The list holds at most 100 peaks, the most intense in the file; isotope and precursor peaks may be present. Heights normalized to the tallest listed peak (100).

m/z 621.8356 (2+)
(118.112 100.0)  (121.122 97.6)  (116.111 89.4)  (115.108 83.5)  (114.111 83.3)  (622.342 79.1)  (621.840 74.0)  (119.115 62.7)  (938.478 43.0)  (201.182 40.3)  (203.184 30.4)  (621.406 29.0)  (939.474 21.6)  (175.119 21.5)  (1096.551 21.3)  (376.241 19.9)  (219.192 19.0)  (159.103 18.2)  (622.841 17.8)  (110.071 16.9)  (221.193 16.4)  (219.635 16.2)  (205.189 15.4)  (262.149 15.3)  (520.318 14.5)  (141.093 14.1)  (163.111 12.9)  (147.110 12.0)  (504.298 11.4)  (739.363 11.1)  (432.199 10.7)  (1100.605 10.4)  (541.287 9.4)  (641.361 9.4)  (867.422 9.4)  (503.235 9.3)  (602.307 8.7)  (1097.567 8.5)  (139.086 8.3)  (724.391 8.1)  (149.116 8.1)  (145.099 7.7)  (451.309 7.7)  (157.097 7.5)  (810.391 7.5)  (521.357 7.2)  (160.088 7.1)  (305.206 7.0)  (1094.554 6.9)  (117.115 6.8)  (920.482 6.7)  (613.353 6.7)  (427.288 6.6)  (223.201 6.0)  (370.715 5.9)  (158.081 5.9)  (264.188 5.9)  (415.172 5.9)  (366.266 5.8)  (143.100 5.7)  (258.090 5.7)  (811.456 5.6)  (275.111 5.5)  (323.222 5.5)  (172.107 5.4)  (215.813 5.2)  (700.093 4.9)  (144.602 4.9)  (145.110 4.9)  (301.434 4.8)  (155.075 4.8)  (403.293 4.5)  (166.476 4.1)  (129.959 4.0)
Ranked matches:
  [+304.2054]-AQHVAPC[+57.0215]R, 99%
Elemental formula: C45[13C]7H87N18[15N]O14S
Monoisotopic mass: 1241.6606 Da
Error: -3.2 ppm
Bonds covered: 6 of 7
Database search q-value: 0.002
Taxon: Penaeus vannamei
Precursor neutral mass: 1241.657 Da
Peptide ends: one end was not made by the enzyme
Matched peaks: 110.071 imm. H | 114.111 reporter ion | 115.108 reporter ion | 116.111 reporter ion | 117.115 reporter ion | 118.112 reporter ion | 119.115 reporter ion | 121.122 reporter ion | 175.119 y1 | 370.715 b4^2 | 376.241 b1 | 415.172 y3-NH3 | 432.199 y3 | 503.235 y4 | 504.298 b2 | 602.307 y5 | 641.361 b3 | 739.363 y6 | 811.456 b5 | 867.422 y7

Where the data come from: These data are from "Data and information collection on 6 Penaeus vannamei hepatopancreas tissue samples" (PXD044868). Sample origin: Penaeus vannamei. The sample: material: hepatopancreas; treatment: white spot syndrome virus infection; time: 12 h post infection. The peptides come from proteins digested with trypsin. Acquired on Q Exactive HF.